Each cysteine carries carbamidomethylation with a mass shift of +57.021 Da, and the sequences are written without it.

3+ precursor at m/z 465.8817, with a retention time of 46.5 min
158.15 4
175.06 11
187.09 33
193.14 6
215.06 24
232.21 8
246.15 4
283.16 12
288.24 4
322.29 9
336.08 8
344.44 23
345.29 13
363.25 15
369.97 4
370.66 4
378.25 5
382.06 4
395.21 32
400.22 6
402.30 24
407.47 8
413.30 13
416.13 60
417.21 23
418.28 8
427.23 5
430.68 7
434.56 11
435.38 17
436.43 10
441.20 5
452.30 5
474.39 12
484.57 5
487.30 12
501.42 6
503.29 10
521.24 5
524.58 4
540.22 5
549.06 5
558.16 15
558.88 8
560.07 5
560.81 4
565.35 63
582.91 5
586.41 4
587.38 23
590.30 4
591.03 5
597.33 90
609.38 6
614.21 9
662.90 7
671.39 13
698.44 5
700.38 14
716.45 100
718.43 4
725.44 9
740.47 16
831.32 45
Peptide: AMSHMLCIGYGR [confident]
Mods: only the fixed ones; Chemical formula: C58H94N18O16S3; Calculated mass: 1394.6257 Da; Share of listed intensity explained: 44%; Cleavages seen: 9 of 11; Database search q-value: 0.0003; Observed mass: 1394.623 Da
Fragment assignments:
y1 or a2: 175.06
y2: 232.21
y5 2+: 283.16
b6 2+: 336.08
y6 2+: 363.25
y3: 395.21
b7 2+: 416.13
b4: 427.23
y4: 452.30
b9 2+: 501.42
b5-H2O: 540.22
b5: 558.16
y5: 565.35
b10 2+: 582.91
y10 2+: 597.33
y11 2+: 662.90
b6: 671.39
y6: 725.44
b7: 831.32

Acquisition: Species listed for the study: Mus musculus and Rattus norvegicus. Conditions of this sample: material: brain membrane fraction; treatment: affinity purification with anti-TAFA2; method: Orbitrap Elite, CID top10. The peptides result from digestion with trypsin. Acquired with CID fragmentation. The fragment scans are low resolution (about ±0.5 m/z).